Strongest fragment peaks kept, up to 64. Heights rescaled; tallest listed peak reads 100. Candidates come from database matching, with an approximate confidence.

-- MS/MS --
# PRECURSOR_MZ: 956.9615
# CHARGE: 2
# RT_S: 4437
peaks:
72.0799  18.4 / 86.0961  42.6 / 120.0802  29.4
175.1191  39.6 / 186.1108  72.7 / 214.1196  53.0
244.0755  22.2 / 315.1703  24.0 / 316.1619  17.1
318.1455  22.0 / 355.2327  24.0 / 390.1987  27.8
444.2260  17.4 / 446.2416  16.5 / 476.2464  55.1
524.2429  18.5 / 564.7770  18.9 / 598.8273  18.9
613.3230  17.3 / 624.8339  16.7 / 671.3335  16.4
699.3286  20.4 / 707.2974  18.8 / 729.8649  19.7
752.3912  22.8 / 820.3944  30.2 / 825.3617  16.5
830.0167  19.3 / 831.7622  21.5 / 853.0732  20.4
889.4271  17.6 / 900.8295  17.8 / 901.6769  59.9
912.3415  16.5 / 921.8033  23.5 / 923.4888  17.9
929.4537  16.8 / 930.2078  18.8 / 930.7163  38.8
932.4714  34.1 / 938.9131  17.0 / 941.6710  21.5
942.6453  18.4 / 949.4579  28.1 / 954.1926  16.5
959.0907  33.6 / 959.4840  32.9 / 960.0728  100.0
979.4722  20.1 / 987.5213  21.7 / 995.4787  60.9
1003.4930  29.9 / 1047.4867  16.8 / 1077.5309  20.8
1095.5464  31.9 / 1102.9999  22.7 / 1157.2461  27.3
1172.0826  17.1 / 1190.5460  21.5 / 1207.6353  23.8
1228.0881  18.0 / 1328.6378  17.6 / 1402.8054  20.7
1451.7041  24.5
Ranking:
  NVTFDELVENYIEATR, 0.99
Modifications: none | Monoisotopic mass: 1911.9214 Da | Error: -6.8 ppm | Intensity explained: 26% | Protein: Methionine synthase (metH, A0ABR6V1T7) | Protein positions: 156-171 | Order not fixed by the main ion series: N1-V2, D5-E6, L7-V8, Y11-I12, E13-T15
Peaks accounted for:
y8	995.4787
y4	476.2464
b2	214.1196
imm. L/I	86.0961
y1	175.1191
imm. F	120.0802
y12	1451.7041
b3	315.1703
y10	1207.6353
y6	752.3912
y9-NH3	1077.5309
imm. V	72.0799
b4-H2O	444.2260
b9	1047.4867

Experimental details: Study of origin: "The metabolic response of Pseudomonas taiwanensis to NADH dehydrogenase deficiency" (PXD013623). Taxon: Pseudomonas taiwanensis. Recorded for this sample: strain: VLB120; material: cells. The protease here was trypsin. Mass spectrometer: 6550 iFunnel Q-TOF LC/MS.